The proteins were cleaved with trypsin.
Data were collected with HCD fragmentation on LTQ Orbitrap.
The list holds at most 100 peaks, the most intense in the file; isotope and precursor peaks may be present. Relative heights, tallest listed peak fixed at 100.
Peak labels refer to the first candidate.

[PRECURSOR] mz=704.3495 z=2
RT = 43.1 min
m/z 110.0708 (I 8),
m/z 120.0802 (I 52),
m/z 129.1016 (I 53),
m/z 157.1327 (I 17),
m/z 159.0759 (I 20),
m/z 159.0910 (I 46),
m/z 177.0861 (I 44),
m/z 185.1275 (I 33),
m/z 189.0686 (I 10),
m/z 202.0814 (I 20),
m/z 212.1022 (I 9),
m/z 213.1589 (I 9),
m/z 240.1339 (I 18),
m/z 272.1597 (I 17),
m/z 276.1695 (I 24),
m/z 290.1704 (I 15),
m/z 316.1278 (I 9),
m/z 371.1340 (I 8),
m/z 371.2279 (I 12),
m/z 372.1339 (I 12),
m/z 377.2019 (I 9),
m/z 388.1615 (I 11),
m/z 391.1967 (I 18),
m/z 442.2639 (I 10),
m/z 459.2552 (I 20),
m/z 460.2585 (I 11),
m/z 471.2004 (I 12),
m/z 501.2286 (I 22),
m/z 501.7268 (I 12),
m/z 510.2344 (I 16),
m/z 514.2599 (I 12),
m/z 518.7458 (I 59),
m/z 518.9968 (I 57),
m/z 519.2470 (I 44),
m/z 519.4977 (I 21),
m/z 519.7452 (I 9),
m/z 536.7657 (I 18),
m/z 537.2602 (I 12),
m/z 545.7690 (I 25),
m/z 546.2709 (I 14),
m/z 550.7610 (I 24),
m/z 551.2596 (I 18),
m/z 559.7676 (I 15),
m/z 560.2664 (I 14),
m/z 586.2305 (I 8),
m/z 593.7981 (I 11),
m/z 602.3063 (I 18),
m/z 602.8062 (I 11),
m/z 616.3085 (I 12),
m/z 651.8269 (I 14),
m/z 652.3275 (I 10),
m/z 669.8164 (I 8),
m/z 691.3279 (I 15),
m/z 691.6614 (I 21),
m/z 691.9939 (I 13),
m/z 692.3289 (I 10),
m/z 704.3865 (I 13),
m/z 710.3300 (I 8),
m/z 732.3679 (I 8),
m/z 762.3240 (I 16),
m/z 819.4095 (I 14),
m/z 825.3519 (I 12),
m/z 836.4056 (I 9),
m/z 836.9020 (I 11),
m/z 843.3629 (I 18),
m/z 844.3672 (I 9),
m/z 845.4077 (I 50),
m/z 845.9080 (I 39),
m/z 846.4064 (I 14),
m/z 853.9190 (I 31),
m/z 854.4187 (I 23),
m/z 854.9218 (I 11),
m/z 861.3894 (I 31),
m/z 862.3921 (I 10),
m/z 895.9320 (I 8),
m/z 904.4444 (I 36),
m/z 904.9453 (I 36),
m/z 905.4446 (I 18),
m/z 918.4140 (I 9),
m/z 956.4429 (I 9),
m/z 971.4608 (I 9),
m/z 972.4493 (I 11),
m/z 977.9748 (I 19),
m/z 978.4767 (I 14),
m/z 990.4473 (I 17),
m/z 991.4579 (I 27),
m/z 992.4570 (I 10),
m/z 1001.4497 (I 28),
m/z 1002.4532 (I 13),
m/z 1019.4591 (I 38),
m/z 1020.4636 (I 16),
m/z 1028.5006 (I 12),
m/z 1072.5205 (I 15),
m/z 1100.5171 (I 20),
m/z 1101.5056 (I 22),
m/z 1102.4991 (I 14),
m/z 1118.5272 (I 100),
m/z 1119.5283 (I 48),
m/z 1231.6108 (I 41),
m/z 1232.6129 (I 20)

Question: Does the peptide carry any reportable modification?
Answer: Yes, it is modified: carbamidomethylation on C6.

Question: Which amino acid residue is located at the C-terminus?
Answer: Serine (S)

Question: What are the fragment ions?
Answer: imm(F) at 120.0802 | y2-H2O+ at 159.0759 | y2+ at 177.0861 | y3-H2O+ at 272.1597 | b2+ at 276.1695 | y3+ at 290.1704 | y4-H2O+ at 371.2279 | internal-PNC(cam) at 372.1339 | b3+ at 391.1967 | internal-PNC(cam)V at 471.2004 | b9-H2O++ at 501.2286 | b9-H2O++ iso1 at 501.7268 | b9++ at 510.2344 | b10-H2O++ at 550.7610 | b10-H2O++ iso1 at 551.2596 | b10++ at 559.7676 | b10++ iso1 at 560.2664 | b11++ at 616.3085 | b12++ at 651.8269 | b12++ iso1 at 652.3275 | b6+ at 762.3240 | b7+ at 861.3894 | b7+ iso1 at 862.3921 | b8+ at 918.4140 | a9+ at 991.4579 | a9+ iso1 at 992.4570 | b9-H2O+ at 1001.4497 | b9-H2O+ iso1 at 1002.4532 | b9+ at 1019.4591 | b9+ iso1 at 1020.4636 | b10-H2O+ at 1100.5171 | b10-NH3+ at 1101.5056 | b10+ at 1118.5272 | b10+ iso1 at 1119.5283 | b11+ at 1231.6108 | b11+ iso1 at 1232.6129

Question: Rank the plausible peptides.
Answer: FKDPNC(cam)VGTVLAS
Confidence: 98%